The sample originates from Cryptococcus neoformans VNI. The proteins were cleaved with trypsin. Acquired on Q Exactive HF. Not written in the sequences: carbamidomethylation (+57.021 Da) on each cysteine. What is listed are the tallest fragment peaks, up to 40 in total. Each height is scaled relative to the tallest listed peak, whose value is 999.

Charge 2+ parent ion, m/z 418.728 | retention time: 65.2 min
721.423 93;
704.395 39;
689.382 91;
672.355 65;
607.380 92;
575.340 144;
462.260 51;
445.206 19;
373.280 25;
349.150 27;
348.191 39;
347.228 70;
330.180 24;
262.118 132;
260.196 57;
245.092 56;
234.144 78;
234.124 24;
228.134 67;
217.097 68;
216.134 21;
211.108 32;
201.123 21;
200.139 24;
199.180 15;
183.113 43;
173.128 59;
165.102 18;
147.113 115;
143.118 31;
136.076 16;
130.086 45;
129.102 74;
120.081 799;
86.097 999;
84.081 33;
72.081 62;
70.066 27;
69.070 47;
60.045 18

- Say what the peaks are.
  60.045 is immonium S, 84.081 is immonium K-NH3, 86.097 is immonium L/I, 120.081 is immonium F, 129.102 is y1-H2O, 130.086 is y1-NH3, 147.113 is y1, 173.128 is int(LS-CO), 183.113 is int(LS-H2O), 200.139 is int(NL-CO), 201.123 is int(LS), 216.134 is y2-H2O, 228.134 is int(NL), 234.124 is a2, 234.144 is y2, 245.092 is b2-NH3, 262.118 is b2, 347.228 is y3, 462.260 is y4, 575.340 is y5, 672.355 is y6-NH3, 689.382 is y6

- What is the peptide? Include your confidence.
  FNLDLSK (prob. 99%)

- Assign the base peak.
  The annotation at m/z 86.097 is immonium L/I, which stands for the immonium ion of leucine or isoleucine.

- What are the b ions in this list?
  b2.